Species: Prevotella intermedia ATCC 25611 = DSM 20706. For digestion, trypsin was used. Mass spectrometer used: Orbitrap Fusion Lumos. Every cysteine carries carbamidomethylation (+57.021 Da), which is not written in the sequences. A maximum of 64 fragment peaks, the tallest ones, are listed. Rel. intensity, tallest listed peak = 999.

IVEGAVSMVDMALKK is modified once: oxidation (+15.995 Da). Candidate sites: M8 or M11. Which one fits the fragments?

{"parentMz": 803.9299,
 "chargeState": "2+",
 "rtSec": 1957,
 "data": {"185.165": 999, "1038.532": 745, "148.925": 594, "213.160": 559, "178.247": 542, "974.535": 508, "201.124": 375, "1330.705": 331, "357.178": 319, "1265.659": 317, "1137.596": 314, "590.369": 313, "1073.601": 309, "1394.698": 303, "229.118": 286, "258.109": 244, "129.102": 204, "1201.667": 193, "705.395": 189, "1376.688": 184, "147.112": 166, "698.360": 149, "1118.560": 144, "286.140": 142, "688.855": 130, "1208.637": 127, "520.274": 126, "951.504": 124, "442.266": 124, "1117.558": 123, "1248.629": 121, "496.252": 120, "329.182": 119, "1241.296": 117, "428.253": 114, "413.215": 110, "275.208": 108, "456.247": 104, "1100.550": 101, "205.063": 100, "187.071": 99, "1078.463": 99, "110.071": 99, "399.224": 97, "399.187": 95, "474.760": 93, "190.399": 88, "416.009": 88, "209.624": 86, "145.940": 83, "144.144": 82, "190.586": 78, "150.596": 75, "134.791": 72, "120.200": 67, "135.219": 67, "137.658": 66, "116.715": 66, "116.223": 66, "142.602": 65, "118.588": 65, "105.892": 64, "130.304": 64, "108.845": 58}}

The peptide is IVEGAVSM(+15.99)VDMALKK; the site is M8. With the modification on M8 there is a fit to y5 at 590.369 and y6 at 705.395; with it on M11 there is not.

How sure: 0.99
Peak labels:
- 129.102: y1-H2O
- 147.112: y1
- 185.165: a2
- 213.160: b2
- 258.109: int EGA
- 275.208: y2
- 286.140: int VEG
- 357.178: int VEGA
- 399.224: b4
- 590.369: y5
- 688.855: y13-H2O++
- 705.395: y6
- 951.504: y8
- 974.535: y9-CH4SO
- 1038.532: y9
- 1073.601: y10-CH4SO
- 1137.596: y10
- 1201.667: y12-CH4SO
- 1208.637: y11
- 1248.629: y12-NH3
- 1265.659: y12
- 1330.705: y13-CH4SO
- 1376.688: y13-H2O
- 1394.698: y13